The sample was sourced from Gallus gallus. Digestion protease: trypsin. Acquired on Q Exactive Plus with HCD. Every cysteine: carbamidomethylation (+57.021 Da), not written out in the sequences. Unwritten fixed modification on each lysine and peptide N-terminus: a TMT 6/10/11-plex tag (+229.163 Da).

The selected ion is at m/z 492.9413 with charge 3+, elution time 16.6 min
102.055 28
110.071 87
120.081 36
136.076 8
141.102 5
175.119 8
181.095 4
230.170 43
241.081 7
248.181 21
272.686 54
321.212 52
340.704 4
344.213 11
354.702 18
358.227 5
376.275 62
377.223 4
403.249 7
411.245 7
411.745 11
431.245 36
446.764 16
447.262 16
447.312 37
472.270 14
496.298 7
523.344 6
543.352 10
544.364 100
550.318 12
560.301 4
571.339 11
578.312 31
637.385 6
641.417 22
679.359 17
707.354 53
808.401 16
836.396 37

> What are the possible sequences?
NSFEEPPAK, 0.99

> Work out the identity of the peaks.
102.055: Imm-E, 120.081: Imm-F, 230.170: intact tag, 272.686: y_3²⁺, 321.212: y_4²⁺, 344.213: b_1, 376.275: y_1, 377.223: y_5-NH3²⁺, 403.249: a_2, 431.245: b_2, 447.312: y_2, 544.364: y_3, 550.318: a_3, 560.301: b_3-H2O, 578.312: b_3, 641.417: y_4, 679.359: a_4, 707.354: b_4, 808.401: a_5, 836.396: b_5